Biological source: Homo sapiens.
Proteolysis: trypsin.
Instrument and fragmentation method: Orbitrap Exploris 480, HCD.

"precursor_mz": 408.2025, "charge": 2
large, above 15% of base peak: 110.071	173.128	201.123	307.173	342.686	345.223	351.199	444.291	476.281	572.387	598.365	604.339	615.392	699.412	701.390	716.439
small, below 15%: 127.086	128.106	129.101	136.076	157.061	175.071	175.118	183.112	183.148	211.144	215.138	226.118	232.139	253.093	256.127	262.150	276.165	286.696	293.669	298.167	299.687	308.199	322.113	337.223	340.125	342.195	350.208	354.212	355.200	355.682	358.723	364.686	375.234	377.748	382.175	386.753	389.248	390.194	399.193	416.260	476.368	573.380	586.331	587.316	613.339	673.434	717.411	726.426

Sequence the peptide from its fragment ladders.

A precursor at m/z 408.2025 with charge 2+ means a neutral mass of 814.390 Da.

Series: y; read from: C-terminus; start: water plus a proton (19.018):
y1 175.118: +156.100 = R
y2 276.165: +101.047 = T
y3 389.248: +113.083 = L/I
y4 476.281: +87.033 = S
y5 613.339: +137.058 = H
Whole peptide (MH+) minus the last y ion: 202.06 = a gap consistent with A + M, or D + S

Reading, N- to C-terminus: [202.06 Da]HSLTR (unresolved stretches are given as masses). I and L are not distinguished.

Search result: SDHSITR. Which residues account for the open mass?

- SD: calculated 202.059, observed 202.06
Peptide mass: 814.393 Da (calculated).

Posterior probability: 95%
Labelled peaks: 175.118 y1 | 276.165 y2 | 389.248 y3 | 476.281 y4 | 613.339 y5 | 307.173 y5(2+) | 364.686 y6(2+) | 340.125 b3 | 298.167 y5-H2O(2+) | 355.682 y6-H2O(2+) | 322.113 b3-H2O | 175.071 a2 | 399.193 prec-H2O(2+) | 110.071 imm. H